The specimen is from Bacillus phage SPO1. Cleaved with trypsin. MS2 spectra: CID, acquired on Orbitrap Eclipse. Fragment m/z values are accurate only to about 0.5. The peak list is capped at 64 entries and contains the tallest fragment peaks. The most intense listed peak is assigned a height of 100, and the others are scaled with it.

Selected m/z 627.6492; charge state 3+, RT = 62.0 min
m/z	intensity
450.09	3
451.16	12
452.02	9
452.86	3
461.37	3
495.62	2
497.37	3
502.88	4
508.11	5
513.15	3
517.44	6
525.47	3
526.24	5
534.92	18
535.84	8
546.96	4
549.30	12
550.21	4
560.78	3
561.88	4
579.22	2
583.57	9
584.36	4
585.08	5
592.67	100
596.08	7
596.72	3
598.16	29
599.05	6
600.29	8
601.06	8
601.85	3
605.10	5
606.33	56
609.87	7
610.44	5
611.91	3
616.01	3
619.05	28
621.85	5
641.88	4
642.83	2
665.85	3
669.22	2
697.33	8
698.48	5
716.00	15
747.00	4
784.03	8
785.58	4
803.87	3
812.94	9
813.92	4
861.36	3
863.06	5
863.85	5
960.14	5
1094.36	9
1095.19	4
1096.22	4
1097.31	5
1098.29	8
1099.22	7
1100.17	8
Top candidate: (+304.21)-TM(+31.99)EDM(+15.99)HSVFK(+304.21)
Posterior probability: 85%
Alternative assignments: none in contention
Mods: a TMTpro tag on the N-terminus, dioxidation on M2, oxidation on M5 and a TMTpro tag on K10
Monoisotopic mass: 1879.9305 Da
Mass error: -2.5 ppm
Share of listed intensity explained: 42%
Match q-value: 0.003
Neutral mass: 1879.926 Da
Peak identities: 451.16 (y(1) +K(+304.21)), 598.16 (y(2) +F), 697.33 (y(3) +V), 534.92 (y(6) 2+ +M(+15.99)HS), 812.94 (b(4)), 960.14 (b(5) +M(+15.99)), 1097.31 (b(6) +H), 549.30 (b(6) 2+), 716.00 (b(9) 2+ +SVF), 592.67 (b(7) 2+ or y(7) 2+), 599.05 (y(2) 13C), 698.48 (y(3) 13C), 813.92 (b(4) 13C)